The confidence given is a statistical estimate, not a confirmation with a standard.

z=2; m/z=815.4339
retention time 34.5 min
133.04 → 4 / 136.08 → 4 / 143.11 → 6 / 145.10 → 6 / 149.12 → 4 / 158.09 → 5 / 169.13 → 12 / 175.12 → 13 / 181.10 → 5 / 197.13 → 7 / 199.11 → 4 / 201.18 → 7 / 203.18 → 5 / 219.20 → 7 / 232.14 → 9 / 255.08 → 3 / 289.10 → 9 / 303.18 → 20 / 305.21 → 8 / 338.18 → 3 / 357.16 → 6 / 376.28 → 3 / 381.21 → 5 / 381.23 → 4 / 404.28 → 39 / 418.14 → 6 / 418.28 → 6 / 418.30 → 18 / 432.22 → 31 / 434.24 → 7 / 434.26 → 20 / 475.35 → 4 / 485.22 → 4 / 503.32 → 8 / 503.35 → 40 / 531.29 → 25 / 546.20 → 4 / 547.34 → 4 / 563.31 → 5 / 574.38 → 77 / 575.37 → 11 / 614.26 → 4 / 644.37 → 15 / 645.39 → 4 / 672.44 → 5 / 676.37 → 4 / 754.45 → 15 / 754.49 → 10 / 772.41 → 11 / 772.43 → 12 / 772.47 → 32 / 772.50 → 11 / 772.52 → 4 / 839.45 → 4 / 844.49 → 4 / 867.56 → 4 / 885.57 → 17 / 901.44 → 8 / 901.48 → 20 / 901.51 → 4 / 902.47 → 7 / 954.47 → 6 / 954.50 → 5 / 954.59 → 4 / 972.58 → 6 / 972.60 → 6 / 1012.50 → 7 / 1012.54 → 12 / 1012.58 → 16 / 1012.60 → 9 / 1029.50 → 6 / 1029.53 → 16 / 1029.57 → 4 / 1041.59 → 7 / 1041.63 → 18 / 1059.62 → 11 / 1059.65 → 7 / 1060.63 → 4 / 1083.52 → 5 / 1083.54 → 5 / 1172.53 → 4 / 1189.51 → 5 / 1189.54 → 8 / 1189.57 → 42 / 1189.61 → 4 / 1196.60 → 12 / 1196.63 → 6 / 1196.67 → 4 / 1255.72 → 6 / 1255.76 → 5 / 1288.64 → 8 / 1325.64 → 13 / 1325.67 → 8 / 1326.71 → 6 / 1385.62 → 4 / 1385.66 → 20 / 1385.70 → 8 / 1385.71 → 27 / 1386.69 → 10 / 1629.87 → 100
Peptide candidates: {"(+304.21)-EIEYVETVTSR": 0.90}
Formula: C64[13C]7H116N17[15N]O25 | Explained intensity: 16% | Bonds covered: 6 of 10 | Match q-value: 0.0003
Fragment assignments: 175.12 y1; 563.31 y5; 954.50 y8; 1083.54 y9; 1196.60 y10; 434.26 b1; 547.34 b2; 676.37 b3; 839.45 b4; 158.09 y1-NH3; 1629.87 parent; 136.08 imm Y

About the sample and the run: Material from Felis catus was analysed. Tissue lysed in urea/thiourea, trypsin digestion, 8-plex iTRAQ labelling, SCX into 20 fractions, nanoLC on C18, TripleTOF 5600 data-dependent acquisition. Sample conditions: time: 7 days post-infection. Digestion was done with trypsin. MS used: TripleTOF 5600.